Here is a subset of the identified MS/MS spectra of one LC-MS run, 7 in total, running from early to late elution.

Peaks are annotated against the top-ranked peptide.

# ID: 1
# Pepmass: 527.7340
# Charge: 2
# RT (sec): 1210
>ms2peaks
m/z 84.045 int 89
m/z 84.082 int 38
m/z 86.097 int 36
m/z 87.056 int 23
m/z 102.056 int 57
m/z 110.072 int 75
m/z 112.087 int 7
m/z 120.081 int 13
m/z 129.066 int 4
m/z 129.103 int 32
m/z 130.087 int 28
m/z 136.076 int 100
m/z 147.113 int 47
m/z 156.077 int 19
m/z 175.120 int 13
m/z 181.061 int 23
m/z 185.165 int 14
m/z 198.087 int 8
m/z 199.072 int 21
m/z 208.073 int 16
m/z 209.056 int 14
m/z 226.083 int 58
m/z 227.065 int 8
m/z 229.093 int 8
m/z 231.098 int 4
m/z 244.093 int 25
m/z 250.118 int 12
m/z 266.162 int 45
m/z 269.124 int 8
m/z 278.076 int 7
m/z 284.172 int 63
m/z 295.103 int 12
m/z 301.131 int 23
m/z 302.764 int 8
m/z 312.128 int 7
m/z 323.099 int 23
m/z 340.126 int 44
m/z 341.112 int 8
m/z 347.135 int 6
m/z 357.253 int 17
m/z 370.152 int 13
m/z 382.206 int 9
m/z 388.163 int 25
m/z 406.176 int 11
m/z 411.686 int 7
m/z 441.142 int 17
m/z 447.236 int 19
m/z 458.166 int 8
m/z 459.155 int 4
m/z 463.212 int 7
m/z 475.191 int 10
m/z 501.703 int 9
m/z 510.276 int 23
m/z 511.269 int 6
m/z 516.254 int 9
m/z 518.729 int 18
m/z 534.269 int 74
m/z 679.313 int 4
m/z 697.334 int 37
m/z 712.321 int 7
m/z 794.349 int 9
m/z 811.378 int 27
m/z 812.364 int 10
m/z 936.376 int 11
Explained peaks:
- Imm-Y, 136.076
- Imm-E-H2O, 84.045
- Imm-H, 110.072
- y4, 534.269
- y2, 284.172
- b2-H2O, 226.083
- a1, 102.056
- y1, 147.113
- y2-H2O, 266.162
- b3-H2O, 340.126
- Imm-K-NH3, 84.082
- y5, 697.334
- y1-H2O, 129.103
- y1-NH3, 130.087
- y6, 811.378
- internal-SYH, 388.163
- b2, 244.093
- internal-YH, 301.131
- Imm-N, 87.056
- y3, 447.236
- p-H2O++, 518.729
- internal-SYH-H2O, 370.152
- y4-H2O, 516.254
- y6-NH3, 794.349
- b2-NH3, 227.065
- b3-NH3, 341.112
- internal-NN, 229.093
- y7++, 463.212
Potential peptides:
* ENNYSYHK (99%)
Elemental formula: C46H63N13O16 | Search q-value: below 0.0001

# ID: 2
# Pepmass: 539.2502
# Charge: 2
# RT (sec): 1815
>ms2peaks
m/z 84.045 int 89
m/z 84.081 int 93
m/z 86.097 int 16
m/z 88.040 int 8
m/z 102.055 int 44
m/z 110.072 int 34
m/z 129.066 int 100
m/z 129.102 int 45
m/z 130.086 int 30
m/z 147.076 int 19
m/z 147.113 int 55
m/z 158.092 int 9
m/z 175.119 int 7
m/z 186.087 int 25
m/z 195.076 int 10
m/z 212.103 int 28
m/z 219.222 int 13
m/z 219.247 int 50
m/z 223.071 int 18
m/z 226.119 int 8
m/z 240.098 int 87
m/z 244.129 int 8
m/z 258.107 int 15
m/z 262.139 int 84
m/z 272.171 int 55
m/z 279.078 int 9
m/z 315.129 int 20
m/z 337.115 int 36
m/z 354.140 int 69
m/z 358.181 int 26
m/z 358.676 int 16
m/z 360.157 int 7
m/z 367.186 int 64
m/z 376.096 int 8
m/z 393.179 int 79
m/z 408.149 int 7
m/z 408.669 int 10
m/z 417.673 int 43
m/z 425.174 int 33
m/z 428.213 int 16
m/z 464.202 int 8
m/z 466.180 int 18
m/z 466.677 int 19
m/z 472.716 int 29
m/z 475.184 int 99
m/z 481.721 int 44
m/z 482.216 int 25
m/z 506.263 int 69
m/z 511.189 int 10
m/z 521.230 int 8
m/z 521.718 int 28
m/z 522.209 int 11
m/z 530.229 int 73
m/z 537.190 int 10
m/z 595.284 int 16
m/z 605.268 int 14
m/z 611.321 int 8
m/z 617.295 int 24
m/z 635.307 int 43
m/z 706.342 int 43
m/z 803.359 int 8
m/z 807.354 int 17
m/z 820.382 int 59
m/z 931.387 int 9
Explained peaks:
- Imm-K-NH3, 84.081
- Imm-E-H2O, 84.045
- b2-H2O, 240.098
- y2, 262.139
- y3, 393.179
- b3-H2O, 354.140
- y4, 506.263
- y7, 820.382
- y1, 147.113
- y1-H2O, 129.102
- a1, 102.055
- y6, 706.342
- y5, 635.307
- b4-H2O, 425.174
- y1-NH3, 130.086
- y5-H2O, 617.295
- internal-NAE, 315.129
- internal-NAEL, 428.213
- Imm-L/I, 86.097
- b2, 258.107
- b8, 931.387
- y2-H2O, 244.129
- Imm-D, 88.040
- y7-NH3, 803.359
- internal-LMD, 360.157
Potential peptides:
* EQNAELMDK (99%)
Elemental formula: C43H72N12O18S | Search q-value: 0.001

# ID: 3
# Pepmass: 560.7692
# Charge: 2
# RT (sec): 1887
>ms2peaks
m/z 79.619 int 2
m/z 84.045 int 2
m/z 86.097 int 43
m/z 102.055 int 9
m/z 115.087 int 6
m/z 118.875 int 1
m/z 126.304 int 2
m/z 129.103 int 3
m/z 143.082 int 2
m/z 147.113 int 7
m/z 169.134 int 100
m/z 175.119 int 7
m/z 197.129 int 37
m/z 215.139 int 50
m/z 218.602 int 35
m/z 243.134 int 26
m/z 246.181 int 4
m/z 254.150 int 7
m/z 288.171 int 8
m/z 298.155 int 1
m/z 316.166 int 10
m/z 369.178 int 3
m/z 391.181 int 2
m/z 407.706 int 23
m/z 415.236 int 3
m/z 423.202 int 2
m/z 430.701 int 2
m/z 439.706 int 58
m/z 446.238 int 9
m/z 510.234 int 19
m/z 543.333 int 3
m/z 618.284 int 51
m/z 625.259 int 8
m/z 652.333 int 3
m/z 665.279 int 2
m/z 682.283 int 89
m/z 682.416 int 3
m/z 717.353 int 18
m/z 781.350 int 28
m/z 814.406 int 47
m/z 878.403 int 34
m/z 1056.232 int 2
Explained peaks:
- internal-PV-CO, 169.134
- y6, 682.283
- y8++, 439.706
- y6-CH4SO, 618.284
- a2, 215.139
- y8-CH4SO, 814.406
- Imm-L/I, 86.097
- internal-PV, 197.129
- y8, 878.403
- y7, 781.350
- b2, 243.134
- y8-CH4SO++, 407.706
- y4, 510.234
- y7-CH4SO, 717.353
- y4-CH4SO, 446.238
- Imm-E, 102.055
- y5, 625.259
- internal-PVG, 254.150
- y1, 175.119
- internal-PVGD, 369.178
- y7++, 391.181
- Imm-E-H2O, 84.045
- y8-H2O++, 430.701
- y3, 423.202
Potential peptides:
* LEPVGDSTM(+15.99)R (99%)
Elemental formula: C45H77N13O18S | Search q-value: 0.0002

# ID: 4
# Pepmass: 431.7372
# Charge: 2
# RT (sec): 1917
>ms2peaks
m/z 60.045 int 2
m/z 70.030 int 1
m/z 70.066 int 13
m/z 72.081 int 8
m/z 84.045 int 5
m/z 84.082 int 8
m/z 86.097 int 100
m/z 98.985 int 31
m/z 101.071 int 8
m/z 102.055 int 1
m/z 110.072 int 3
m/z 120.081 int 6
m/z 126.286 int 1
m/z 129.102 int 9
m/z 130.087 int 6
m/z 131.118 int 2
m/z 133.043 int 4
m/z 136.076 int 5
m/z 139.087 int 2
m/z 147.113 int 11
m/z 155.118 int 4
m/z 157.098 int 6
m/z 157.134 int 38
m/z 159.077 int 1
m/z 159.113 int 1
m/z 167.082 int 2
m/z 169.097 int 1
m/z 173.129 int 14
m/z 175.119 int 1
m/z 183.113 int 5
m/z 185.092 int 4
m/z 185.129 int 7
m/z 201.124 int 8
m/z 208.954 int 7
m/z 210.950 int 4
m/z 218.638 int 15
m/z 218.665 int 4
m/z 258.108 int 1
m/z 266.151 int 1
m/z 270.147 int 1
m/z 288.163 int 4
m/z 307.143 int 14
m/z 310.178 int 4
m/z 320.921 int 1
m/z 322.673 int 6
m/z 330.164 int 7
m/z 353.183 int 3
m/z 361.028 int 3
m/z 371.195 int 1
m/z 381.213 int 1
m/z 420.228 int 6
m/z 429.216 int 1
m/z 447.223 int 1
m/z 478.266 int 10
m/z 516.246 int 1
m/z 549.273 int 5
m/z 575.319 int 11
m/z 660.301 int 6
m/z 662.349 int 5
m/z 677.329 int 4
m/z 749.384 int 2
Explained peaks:
- Imm-L/I, 86.097
- a2, 173.129
- Imm-P, 70.066
- y5, 575.319
- y1, 147.113
- y4, 478.266
- y1-H2O, 129.102
- Imm-K-NH3, 84.082
- b2, 201.124
- y1-NH3, 130.087
- internal-SP-CO, 157.098
- y6-H2O++, 322.673
- b2-H2O, 183.113
- Imm-Y, 136.076
- y6, 662.349
- internal-SP, 185.092
- y5++, 288.163
- y2, 310.178
- internal-SPPA, 353.183
- Imm-S, 60.045
- y7, 749.384
- internal-SP-H2O, 167.082
- b3-H2O, 270.147
- internal-PPAY, 429.216
- internal-PPA, 266.151
- y3, 381.213
- internal-PA, 169.097
Potential peptides:
* LSSPPAYK (99%)
Elemental formula: C40H63N9O12 | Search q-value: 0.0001

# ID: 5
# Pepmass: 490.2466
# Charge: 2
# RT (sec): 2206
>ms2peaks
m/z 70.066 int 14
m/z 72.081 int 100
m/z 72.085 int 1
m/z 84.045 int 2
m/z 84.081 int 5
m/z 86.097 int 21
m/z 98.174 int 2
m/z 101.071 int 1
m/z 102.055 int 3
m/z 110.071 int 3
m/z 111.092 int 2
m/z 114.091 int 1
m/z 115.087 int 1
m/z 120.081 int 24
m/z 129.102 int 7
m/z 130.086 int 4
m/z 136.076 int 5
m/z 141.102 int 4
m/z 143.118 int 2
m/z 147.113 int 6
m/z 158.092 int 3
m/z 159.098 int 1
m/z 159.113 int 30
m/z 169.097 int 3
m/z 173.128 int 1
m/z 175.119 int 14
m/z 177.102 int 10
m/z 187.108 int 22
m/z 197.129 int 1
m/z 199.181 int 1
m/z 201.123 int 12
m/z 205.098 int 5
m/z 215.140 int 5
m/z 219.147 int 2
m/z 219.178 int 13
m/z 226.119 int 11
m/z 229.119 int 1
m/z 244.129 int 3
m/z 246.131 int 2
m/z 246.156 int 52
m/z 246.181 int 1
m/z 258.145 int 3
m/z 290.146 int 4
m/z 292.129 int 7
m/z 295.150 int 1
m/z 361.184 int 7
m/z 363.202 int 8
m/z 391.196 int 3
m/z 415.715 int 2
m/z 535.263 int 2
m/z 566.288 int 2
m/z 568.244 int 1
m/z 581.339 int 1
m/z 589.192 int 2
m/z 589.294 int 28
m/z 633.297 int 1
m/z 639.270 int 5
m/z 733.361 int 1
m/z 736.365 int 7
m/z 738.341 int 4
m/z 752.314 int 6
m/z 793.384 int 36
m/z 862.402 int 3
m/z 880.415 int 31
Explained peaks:
- Imm-V, 72.081
- y2, 246.156
- y7, 793.384
- y8, 880.415
- a2, 159.113
- y5, 589.294
- Imm-F, 120.081
- b2, 187.108
- y1, 175.119
- internal-VE-CO, 201.123
- b3-H2O, 226.119
- internal-GF-CO, 177.102
- a4, 363.202
- internal-SGF, 292.129
- y6, 736.365
- y3, 361.184
- internal-GF, 205.098
- b2-H2O, 169.097
- y1-NH3, 158.092
- Imm-E, 102.055
- y8-H2O, 862.402
- b3, 244.129
- b4, 391.196
- Imm-E-H2O, 84.045
- internal-VE, 229.119
- y5++, 295.150
Potential peptides:
* VSGFVEDAR (99%)
Elemental formula: C42H66N12O15 | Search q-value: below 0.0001

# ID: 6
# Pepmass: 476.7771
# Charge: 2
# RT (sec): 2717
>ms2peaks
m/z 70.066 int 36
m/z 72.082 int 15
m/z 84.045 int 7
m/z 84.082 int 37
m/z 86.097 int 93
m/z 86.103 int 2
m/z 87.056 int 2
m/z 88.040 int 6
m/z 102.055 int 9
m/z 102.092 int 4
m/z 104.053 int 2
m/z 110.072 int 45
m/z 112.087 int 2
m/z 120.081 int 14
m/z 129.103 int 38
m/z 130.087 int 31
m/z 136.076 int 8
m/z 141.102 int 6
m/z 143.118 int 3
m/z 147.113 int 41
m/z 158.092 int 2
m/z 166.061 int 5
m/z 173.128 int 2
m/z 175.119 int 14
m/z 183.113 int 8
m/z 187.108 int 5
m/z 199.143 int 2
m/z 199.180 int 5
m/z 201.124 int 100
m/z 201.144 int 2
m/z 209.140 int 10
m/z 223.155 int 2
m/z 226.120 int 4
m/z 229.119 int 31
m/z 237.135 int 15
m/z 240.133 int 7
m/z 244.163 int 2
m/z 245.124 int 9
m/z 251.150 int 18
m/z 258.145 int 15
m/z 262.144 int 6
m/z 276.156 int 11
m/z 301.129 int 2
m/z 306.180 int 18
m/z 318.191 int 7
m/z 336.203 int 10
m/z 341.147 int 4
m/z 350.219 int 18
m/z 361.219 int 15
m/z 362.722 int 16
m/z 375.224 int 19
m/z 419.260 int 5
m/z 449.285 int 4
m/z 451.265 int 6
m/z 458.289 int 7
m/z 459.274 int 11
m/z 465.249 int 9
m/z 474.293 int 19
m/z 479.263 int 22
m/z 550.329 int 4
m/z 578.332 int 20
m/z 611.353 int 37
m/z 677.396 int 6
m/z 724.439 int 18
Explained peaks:
- a2, 201.124
- Imm-L/I, 86.097
- Imm-H, 110.072
- y1, 147.113
- y1-H2O, 129.103
- Imm-K-NH3, 84.082
- y5, 611.353
- b2, 229.119
- y1-NH3, 130.087
- b4, 479.263
- b5, 578.332
- y3, 375.224
- y4, 474.293
- y5++, 306.180
- y6, 724.439
- internal-LHV, 350.219
- internal-LH, 251.150
- y6++, 362.722
- internal-HV, 237.135
- y2-H2O, 258.145
- Imm-V, 72.082
- y2, 276.156
- internal-HVV, 336.203
- internal-HV-CO, 209.140
- Imm-E, 102.055
- internal-HVVE, 465.249
- Imm-E-H2O, 84.045
- b4++, 240.133
- a1, 88.040
- a4, 451.265
- b6, 677.396
- y7++, 419.260
- internal-LHVV, 449.285
- internal-LH-CO, 223.155
- internal-VV, 199.143
Potential peptides:
* DLLHVVEK (99%)
Elemental formula: C43H73N11O13 | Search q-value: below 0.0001

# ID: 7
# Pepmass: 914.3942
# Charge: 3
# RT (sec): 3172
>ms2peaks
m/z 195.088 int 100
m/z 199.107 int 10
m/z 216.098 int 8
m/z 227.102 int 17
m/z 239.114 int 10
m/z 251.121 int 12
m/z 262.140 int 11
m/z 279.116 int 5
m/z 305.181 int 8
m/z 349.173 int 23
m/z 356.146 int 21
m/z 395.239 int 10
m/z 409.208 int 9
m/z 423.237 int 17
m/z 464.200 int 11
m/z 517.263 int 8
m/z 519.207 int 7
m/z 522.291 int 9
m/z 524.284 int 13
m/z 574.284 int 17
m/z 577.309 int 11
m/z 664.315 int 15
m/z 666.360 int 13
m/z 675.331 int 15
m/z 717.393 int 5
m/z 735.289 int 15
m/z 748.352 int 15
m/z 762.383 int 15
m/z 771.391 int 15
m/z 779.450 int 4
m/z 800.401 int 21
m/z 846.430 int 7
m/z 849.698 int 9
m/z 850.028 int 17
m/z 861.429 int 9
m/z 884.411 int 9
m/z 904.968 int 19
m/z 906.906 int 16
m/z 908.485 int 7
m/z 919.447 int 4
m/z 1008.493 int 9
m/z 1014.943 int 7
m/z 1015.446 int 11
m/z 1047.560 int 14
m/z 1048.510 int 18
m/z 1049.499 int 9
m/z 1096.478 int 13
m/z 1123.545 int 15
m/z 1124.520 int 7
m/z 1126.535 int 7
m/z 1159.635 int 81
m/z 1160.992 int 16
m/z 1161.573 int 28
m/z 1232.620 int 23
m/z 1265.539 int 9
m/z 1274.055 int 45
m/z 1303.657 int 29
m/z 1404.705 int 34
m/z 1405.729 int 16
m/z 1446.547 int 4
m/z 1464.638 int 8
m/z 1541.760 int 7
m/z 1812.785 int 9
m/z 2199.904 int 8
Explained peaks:
- b2, 195.088
- y22++, 1274.055
- y3, 349.173
- internal-PEE, 356.146
- y22+++ M+1, 850.028
- y20++, 1160.992
- y16++, 906.906
- y6, 664.315
- internal-PEEYTD, 735.289
- y19++, 1096.478
- y4, 464.200
- y18++ M+1, 1015.446
- y2, 262.140
- y22-NH3++, 1265.539
- y22+++, 849.698
- internal-PEEY, 519.207
- y18++, 1014.943
Potential peptides:
* GHPEEYTDGMNLGEERFDSIDSDK (90%)
Elemental formula: C114H169N31O46S | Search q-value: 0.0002
Likely also present: TAIHTAAIEMLTGPDSAK, charge 2, m/z 913.97; its peaks: y3 305.181, b4 423.237, y5 517.263, b5 524.284, y6 574.284, b7 666.360, y7 675.331, b9 908.485, y12 1232.620, y13 1303.657, y14 1404.705, y15 1541.760

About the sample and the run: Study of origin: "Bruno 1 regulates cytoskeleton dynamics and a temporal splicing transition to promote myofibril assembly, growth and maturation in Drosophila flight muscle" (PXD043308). Source species: Drosophila melanogaster. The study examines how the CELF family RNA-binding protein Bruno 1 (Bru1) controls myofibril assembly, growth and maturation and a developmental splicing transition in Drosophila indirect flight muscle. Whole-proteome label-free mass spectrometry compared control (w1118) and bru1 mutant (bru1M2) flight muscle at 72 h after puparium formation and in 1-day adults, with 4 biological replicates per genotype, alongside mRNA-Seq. Conditions of this sample: material: flight muscle. Proteolytic enzyme: trypsin. Run on Q Exactive HF, fragmented with HCD.